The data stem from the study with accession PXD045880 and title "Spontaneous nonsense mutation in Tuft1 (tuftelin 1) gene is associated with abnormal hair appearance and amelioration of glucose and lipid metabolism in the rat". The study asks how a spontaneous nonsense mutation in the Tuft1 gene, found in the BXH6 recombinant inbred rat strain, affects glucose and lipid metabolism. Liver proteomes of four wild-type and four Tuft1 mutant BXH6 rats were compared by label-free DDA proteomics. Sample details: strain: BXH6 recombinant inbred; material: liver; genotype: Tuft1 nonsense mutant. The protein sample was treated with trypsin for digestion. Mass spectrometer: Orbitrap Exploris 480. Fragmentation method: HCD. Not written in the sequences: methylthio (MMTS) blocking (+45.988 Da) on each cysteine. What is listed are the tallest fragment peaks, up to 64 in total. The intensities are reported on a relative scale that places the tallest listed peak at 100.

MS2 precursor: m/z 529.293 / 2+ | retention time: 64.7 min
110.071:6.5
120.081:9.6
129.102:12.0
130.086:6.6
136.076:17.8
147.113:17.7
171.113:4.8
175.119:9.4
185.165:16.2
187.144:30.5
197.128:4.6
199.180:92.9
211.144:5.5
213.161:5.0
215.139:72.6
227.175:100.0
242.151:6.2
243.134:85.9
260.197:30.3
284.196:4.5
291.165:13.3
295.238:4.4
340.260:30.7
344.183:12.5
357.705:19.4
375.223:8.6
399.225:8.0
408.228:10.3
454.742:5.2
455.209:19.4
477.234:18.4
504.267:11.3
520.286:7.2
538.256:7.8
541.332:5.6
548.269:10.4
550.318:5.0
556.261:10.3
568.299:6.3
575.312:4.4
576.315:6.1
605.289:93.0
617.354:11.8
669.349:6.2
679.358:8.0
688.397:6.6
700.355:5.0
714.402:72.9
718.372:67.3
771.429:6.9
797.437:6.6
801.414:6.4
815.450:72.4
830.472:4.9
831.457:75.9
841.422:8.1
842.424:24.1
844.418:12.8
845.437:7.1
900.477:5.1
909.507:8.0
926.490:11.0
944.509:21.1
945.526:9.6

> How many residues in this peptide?
9 amino acid residues.

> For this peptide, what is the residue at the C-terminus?
That is lysine (K).

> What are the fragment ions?
y1-H2O+ 129.10, y1-NH3+ 130.09, y1+ 147.11, a2+ 215.14, b2+ 243.13, y2+ 260.20, b3+ 344.18, y6++ 357.71, y3+ 375.22, y7-H2O++ 399.23, y7++ 408.23, y4+ 504.27, precursor-H2O++ 520.29, int. PLEDI 568.30, y5+ 617.35, y6+ 714.40, y7-H2O+ 797.44, y7+ 815.45, y8-H2O+ 926.49

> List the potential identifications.
LETPLEDIK, probability 0.99